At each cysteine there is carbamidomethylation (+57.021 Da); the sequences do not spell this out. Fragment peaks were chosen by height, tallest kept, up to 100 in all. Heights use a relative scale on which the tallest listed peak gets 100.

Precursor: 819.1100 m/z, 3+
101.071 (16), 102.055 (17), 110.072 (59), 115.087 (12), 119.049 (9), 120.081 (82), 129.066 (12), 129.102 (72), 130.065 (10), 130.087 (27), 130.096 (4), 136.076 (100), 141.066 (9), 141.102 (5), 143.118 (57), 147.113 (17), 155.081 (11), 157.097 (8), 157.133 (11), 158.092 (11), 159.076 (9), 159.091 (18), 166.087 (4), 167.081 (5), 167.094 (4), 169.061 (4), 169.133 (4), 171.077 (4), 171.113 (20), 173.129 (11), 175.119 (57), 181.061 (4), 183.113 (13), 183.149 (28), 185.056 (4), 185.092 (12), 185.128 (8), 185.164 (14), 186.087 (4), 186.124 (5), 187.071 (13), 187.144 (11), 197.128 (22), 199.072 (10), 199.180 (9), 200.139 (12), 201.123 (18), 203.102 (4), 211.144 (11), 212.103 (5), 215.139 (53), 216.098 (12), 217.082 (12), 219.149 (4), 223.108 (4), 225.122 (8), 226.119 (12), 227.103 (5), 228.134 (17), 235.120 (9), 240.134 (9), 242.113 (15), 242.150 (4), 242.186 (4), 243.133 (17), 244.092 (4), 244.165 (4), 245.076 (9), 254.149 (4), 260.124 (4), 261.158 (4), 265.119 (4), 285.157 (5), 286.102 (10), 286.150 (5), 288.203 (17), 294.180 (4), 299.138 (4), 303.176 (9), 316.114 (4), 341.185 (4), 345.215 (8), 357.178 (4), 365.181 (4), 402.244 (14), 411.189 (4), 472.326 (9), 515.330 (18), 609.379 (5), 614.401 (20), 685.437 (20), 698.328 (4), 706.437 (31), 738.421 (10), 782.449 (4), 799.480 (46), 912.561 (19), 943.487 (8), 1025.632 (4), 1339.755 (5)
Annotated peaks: 175.119 is y1+ +R; 303.176 is y2+ +Q; 402.244 is y3+ +V; 515.330 is y4+ +I; 614.401 is y5+ +V; 685.437 is y6+ +A; 799.480 is y7+ +N; 912.561 is y8+ +L; 1025.632 is y9+ +L; 1339.755 is y12+ +EAN; 243.133 is b2+ +EL; 158.092 is y1-NH3+; 286.150 is y2-NH3+; 782.449 is y7-NH3+; 225.122 is b2-H2O+; 411.189 is b4-H2O+; 102.055 is a1+; 215.139 is a2+; 285.157 is int NAV; 316.114 is int ADE; 101.071 is Q immonium
Possible peptides:
1. ELADESQTLKEANLLNAVIVQR at M+1 [70%]
2. ELADESQ[Deamidated]TLKEANLLNAVIVQR [15%]

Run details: Taxon: Homo sapiens. Enzymatic digestion was performed using trypsin. Ions fragmented via HCD.